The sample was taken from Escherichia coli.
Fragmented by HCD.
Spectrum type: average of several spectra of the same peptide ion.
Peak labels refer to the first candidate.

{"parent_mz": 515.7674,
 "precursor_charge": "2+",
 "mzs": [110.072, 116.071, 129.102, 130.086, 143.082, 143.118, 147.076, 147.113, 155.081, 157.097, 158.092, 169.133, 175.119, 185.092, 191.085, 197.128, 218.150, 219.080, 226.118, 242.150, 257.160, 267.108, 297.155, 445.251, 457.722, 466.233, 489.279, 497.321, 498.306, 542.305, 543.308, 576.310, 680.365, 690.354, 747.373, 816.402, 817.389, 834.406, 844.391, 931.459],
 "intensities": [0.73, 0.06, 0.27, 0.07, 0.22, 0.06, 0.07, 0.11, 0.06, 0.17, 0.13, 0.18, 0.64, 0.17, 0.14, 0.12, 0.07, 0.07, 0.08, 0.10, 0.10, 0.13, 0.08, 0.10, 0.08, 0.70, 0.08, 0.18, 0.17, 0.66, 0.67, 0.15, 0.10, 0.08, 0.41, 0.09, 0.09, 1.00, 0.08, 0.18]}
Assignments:
* 175.119 = y1
* 489.279 = y4
* 576.310 = y5
* 690.354 = y6
* 747.373 = y7
* 834.406 = y8
* 931.459 = y9
* 466.233 = y9²⁺
* 197.128 = b2
* 158.092 = y1-NH3
* 257.160 = y2-NH3
* 816.402 = y8-H2O
* 457.722 = y9-NH3²⁺
* 169.133 = a2
* 157.097 = int PS-CO
* 185.092 = int PS
Proposed peptide: VPSGNSSQVR
Probability: 0.99
Matched intensity: 50%
Protein: Flagellar P-ring protein (flgI, P0A6S3)
Protein positions: 225-234
Protein's organism: Escherichia coli